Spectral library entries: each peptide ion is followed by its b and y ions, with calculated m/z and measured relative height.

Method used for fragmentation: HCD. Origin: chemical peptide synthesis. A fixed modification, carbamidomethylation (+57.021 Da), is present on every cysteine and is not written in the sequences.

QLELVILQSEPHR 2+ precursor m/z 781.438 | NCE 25
<pre>
pico m/z 175.119, int. 67 y1
pico m/z 242.150, int. 215 b2
pico m/z 371.193, int. 163 b3
pico m/z 409.231, int. 386 y3
pico m/z 484.277, int. 154 b4
pico m/z 538.273, int. 107 y4
pico m/z 583.345, int. 252 b5
pico m/z 625.305, int. 263 y5
pico m/z 660.867, int. 124 y11 2+
pico m/z 696.429, int. 193 b6
pico m/z 753.364, int. 1000 y6
pico m/z 809.513, int. 61 b7
pico m/z 866.448, int. 618 y7
pico m/z 979.532, int. 923 y8
pico m/z 1024.604, int. 39 b9
pico m/z 1078.600, int. 342 y9
pico m/z 1191.684, int. 259 y10
pico m/z 1320.727, int. 314 y11
</pre>

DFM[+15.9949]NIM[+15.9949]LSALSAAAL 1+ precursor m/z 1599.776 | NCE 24
<pre>
pico m/z 637.265, int. 120 b5
pico m/z 784.300, int. 139 b6
pico m/z 816.483, int. 51 y9
pico m/z 897.384, int. 368 b7
pico m/z 963.518, int. 75 y10
pico m/z 984.417, int. 257 b8
pico m/z 1055.454, int. 414 b9
pico m/z 1168.538, int. 1000 b10
pico m/z 1255.570, int. 376 b11
pico m/z 1326.607, int. 346 b12
pico m/z 1337.680, int. 30 y13
pico m/z 1397.644, int. 963 b13
pico m/z 1468.681, int. 838 b14
</pre>

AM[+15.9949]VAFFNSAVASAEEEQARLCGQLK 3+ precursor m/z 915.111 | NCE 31
<pre>
pico m/z 147.113, int. 56 y1
pico m/z 219.080, int. 1000 b2
pico m/z 260.197, int. 63 y2
pico m/z 318.148, int. 746 b3
pico m/z 388.255, int. 21 y3
pico m/z 389.185, int. 299 b4
pico m/z 445.277, int. 64 y4
pico m/z 473.269, int. 15 y8 2+
pico m/z 536.254, int. 114 b5
pico m/z 605.308, int. 52 y5
pico m/z 666.340, int. 39 y11 2+
pico m/z 683.322, int. 32 b6
pico m/z 718.392, int. 29 y6
pico m/z 766.380, int. 32 y13 2+
pico m/z 809.896, int. 105 y14 2+
pico m/z 845.415, int. 189 y15 2+
pico m/z 874.493, int. 34 y7
pico m/z 884.397, int. 12 b8
pico m/z 894.949, int. 164 y16 2+
pico m/z 930.468, int. 149 y17 2+
pico m/z 945.530, int. 36 y8
pico m/z 973.984, int. 215 y18 2+
pico m/z 1031.005, int. 348 y19 2+
pico m/z 1073.588, int. 37 y9
pico m/z 1104.539, int. 402 y20 2+
pico m/z 1178.073, int. 392 y21 2+
pico m/z 1202.631, int. 48 y10
pico m/z 1213.592, int. 324 y22 2+
pico m/z 1263.126, int. 171 y23 2+
pico m/z 1331.674, int. 56 y11
pico m/z 1460.716, int. 48 y12
pico m/z 1531.753, int. 57 y13
pico m/z 1618.785, int. 84 y14
pico m/z 1689.823, int. 89 y15
pico m/z 1788.891, int. 39 y16
</pre>

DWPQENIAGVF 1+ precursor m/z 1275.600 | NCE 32
<pre>
pico m/z 302.114, int. 805 b2
pico m/z 399.166, int. 162 b3
pico m/z 527.225, int. 241 b4
pico m/z 656.267, int. 503 b5
pico m/z 770.310, int. 509 b6
pico m/z 883.394, int. 816 b7
pico m/z 954.432, int. 300 b8
pico m/z 974.494, int. 1000 y9
pico m/z 1011.453, int. 438 b9
pico m/z 1110.521, int. 255 b10
</pre>

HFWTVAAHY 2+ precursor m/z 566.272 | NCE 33
<pre>
pico m/z 182.081, int. 473 y1
pico m/z 285.135, int. 1000 b2
pico m/z 319.140, int. 968 y2
pico m/z 390.177, int. 211 y3
pico m/z 461.214, int. 188 y4
pico m/z 471.214, int. 132 b3
pico m/z 475.735, int. 113 b8 2+
pico m/z 560.283, int. 119 y5
pico m/z 572.262, int. 102 b4
pico m/z 661.330, int. 197 y6
pico m/z 671.330, int. 101 b5
pico m/z 742.367, int. 205 b6
pico m/z 813.404, int. 437 b7
pico m/z 847.410, int. 462 y7
pico m/z 994.478, int. 274 y8
</pre>

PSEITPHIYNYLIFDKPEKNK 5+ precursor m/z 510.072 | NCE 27
<pre>
pico m/z 147.113, int. 88 y1
pico m/z 185.092, int. 38 b2
pico m/z 261.156, int. 73 y2
pico m/z 314.135, int. 50 b3
pico m/z 372.224, int. 43 y6 2+
pico m/z 373.545, int. 46 y9 3+
pico m/z 429.738, int. 82 y7 2+
pico m/z 438.235, int. 60 b8 2+
pico m/z 503.272, int. 715 y8 2+
pico m/z 519.766, int. 121 b9 2+
pico m/z 559.814, int. 1000 y9 2+
pico m/z 576.788, int. 699 b10 2+
pico m/z 615.346, int. 144 y5
pico m/z 616.356, int. 156 y10 2+
pico m/z 625.319, int. 39 b6
pico m/z 658.320, int. 419 b11 2+
pico m/z 858.468, int. 83 y7
pico m/z 875.462, int. 45 b8
</pre>

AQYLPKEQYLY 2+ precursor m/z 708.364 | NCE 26
<pre>
pico m/z 182.081, int. 279 y1
pico m/z 200.103, int. 834 b2
pico m/z 295.165, int. 287 y2
pico m/z 363.166, int. 848 b3
pico m/z 458.229, int. 30 y3
pico m/z 470.742, int. 19 y7 2+
pico m/z 476.250, int. 251 b4
pico m/z 479.753, int. 106 b8 2+
pico m/z 561.285, int. 274 b9 2+
pico m/z 573.303, int. 24 b5
pico m/z 586.287, int. 10 y4
pico m/z 608.816, int. 14 y9 2+
pico m/z 617.827, int. 64 b10 2+
pico m/z 830.441, int. 34 b7
pico m/z 843.425, int. 27 y6
pico m/z 940.477, int. 1000 y7
pico m/z 958.499, int. 316 b8
pico m/z 1053.562, int. 216 y8
pico m/z 1121.563, int. 635 b9
pico m/z 1216.625, int. 373 y9
pico m/z 1234.647, int. 116 b10
</pre>

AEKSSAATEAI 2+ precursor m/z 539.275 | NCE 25
<pre>
pico m/z 132.102, int. 620 y1
pico m/z 201.087, int. 221 b2
pico m/z 203.139, int. 885 y2
pico m/z 323.164, int. 23 b7 2+
pico m/z 329.182, int. 53 b3
pico m/z 332.182, int. 108 y3
pico m/z 373.688, int. 143 b8 2+
pico m/z 433.229, int. 117 y4
pico m/z 438.209, int. 1000 b9 2+
pico m/z 473.727, int. 633 b10 2+
pico m/z 503.246, int. 51 b5
pico m/z 503.756, int. 12 y10 2+
pico m/z 504.266, int. 47 y5
pico m/z 574.283, int. 134 b6
pico m/z 575.304, int. 34 y6
pico m/z 645.320, int. 341 b7
pico m/z 662.336, int. 9 y7
pico m/z 746.368, int. 376 b8
pico m/z 749.368, int. 22 y8
pico m/z 875.411, int. 869 b9
pico m/z 877.463, int. 134 y9
pico m/z 946.448, int. 677 b10
</pre>

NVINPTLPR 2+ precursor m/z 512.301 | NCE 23
<pre>
pico m/z 175.119, int. 6 y1
pico m/z 214.119, int. 1000 b2
pico m/z 272.172, int. 126 y2
pico m/z 292.182, int. 102 y5 2+
pico m/z 327.203, int. 427 b3
pico m/z 349.203, int. 50 y6 2+
pico m/z 385.256, int. 28 y3
pico m/z 405.745, int. 187 y7 2+
pico m/z 441.246, int. 161 b4
pico m/z 455.279, int. 22 y8 2+
pico m/z 486.303, int. 24 y4
pico m/z 538.298, int. 6 b5
pico m/z 583.356, int. 721 y5
pico m/z 639.346, int. 8 b6
pico m/z 697.399, int. 687 y6
pico m/z 752.430, int. 17 b7
pico m/z 810.483, int. 797 y7
pico m/z 909.552, int. 3 y8
</pre>

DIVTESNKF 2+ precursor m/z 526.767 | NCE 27
<pre>
pico m/z 166.086, int. 121 y1
pico m/z 229.118, int. 975 b2
pico m/z 294.181, int. 67 y2
pico m/z 328.187, int. 225 b3
pico m/z 363.177, int. 29 y6 2+
pico m/z 408.224, int. 48 y3
pico m/z 412.711, int. 158 y7 2+
pico m/z 429.234, int. 67 b4
pico m/z 469.253, int. 7 y8 2+
pico m/z 495.256, int. 198 y4
pico m/z 558.277, int. 14 b5
pico m/z 624.299, int. 276 y5
pico m/z 645.309, int. 11 b6
pico m/z 725.346, int. 981 y6
pico m/z 759.352, int. 7 b7
pico m/z 824.415, int. 1000 y7
pico m/z 887.447, int. 9 b8
</pre>